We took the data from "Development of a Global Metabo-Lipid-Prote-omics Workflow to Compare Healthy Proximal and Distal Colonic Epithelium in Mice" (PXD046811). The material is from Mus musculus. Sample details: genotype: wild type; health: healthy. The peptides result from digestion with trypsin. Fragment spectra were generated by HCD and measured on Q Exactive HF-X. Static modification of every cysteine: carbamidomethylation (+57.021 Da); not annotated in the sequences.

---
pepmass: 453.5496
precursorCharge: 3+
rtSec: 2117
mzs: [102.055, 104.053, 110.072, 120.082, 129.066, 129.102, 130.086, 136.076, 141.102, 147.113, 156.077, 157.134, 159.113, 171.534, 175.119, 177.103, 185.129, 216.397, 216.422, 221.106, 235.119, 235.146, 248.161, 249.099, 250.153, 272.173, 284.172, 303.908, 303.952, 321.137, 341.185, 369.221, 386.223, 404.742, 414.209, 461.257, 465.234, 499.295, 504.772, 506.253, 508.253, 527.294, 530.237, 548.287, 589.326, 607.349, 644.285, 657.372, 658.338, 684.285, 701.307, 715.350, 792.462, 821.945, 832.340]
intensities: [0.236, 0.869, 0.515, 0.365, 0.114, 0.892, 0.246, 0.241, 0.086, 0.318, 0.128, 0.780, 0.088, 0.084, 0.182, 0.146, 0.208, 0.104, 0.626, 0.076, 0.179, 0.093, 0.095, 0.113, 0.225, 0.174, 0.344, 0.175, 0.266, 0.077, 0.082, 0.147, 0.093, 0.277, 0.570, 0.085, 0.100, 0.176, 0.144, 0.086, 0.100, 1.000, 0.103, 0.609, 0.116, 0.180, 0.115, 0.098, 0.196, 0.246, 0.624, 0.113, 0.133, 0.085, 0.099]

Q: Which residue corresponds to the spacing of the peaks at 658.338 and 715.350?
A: Subtraction gives 57.012, which matches the residue mass of glycine (G) (57.021).

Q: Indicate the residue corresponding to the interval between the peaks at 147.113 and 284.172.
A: The observed gap, 137.059, agrees with the residue mass of histidine (H), 137.059.

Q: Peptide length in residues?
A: Residues: 12.

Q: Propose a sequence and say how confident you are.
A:
1) GRAELMGNMDHK (99%)

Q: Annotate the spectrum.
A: 102.06 imm(E), 104.05 imm(M), 110.07 imm(H), 129.10 y(1)-H2O, 130.09 y(1)-NH3, 147.11 y(1), 284.17 y(2), 414.21 b(4), 527.29 b(5), 530.24 y(4), 644.29 y(5), 658.34 b(6), 684.29 y(6)-NH3, 701.31 y(6), 715.35 b(7), 832.34 y(7)

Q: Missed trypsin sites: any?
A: The missed-cleavage count is 1, with no cut after R2.

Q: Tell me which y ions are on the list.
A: y1, y2, y4, y5, y6 and y7.

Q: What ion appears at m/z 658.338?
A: m/z 658.338 = b(6); the first 6 residues (GRAELM), charge 1+.